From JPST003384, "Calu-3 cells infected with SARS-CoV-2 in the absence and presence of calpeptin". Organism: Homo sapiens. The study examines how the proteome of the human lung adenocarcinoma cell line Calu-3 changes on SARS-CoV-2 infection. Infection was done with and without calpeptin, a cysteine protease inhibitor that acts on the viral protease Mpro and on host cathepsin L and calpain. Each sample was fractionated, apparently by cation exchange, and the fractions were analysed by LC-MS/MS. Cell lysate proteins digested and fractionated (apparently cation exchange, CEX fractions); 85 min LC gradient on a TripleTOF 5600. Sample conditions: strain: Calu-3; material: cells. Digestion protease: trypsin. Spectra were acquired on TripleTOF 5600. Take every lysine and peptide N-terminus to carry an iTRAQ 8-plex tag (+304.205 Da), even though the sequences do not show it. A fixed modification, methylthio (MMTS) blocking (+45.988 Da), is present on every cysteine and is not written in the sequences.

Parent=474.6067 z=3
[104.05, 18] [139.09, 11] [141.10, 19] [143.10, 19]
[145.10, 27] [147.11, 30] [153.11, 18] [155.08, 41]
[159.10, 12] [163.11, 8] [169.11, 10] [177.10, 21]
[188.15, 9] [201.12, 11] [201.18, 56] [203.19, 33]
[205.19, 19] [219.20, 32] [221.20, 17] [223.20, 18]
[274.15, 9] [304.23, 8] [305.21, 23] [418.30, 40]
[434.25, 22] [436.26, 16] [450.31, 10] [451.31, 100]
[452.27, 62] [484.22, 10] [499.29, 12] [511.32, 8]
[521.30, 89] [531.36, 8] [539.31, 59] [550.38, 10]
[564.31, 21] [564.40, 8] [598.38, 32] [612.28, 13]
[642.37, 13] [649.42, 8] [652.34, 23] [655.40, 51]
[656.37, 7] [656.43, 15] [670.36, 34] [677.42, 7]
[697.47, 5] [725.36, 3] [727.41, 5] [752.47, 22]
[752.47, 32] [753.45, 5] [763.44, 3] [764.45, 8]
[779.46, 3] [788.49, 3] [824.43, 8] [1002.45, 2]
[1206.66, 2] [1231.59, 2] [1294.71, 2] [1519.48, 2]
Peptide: FSMPGFK
Confidence: 99%
Chemical formula: C53[13C]14H104N14[15N]2O15S | Monoisotopic mass: 1420.7998 Da | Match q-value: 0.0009 | From protein: Neuroblast differentiation-associated protein AHNAK (AHNAK, Q09666) | Species: Homo sapiens | Residues whose order the peaks leave open: none
Ion assignments:
[104.05, 18](imm(M)) [139.09, 11](?) [141.10, 19](?) [143.10, 19](?)
[145.10, 27](?) [147.11, 30](?) [153.11, 18](?) [155.08, 41](internal PG)
[159.10, 12](?) [163.11, 8](?) [169.11, 10](?) [177.10, 21](?)
[188.15, 9](?) [201.12, 11](?) [201.18, 56](?) [203.19, 33](?)
[205.19, 19](?) [219.20, 32](?) [221.20, 17](?) [223.20, 18](?)
[274.15, 9](?) [304.23, 8](?) [305.21, 23](cleaved tag) [418.30, 40](?)
[434.25, 22](?) [436.26, 16](?) [450.31, 10](?) [451.31, 100](y1)
[452.27, 62](b1) [484.22, 10](?) [499.29, 12](?) [511.32, 8](a2)
[521.30, 89](b2-H2O) [531.36, 8](?) [539.31, 59](b2) [550.38, 10](?)
[564.31, 21](?) [564.40, 8](?) [598.38, 32](y2) [612.28, 13](?)
[642.37, 13](a3) [649.42, 8](?) [652.34, 23](b3-H2O) [655.40, 51](y3)
[656.37, 7](?) [656.43, 15](?) [670.36, 34](b3) [677.42, 7](?)
[697.47, 5](?) [725.36, 3](?) [727.41, 5](?) [752.47, 22](y4)
[752.47, 32](?) [753.45, 5](?) [763.44, 3](?) [764.45, 8](?)
[779.46, 3](?) [788.49, 3](?) [824.43, 8](b5) [1002.45, 2](?)
[1206.66, 2](?) [1231.59, 2](?) [1294.71, 2](?) [1519.48, 2](?)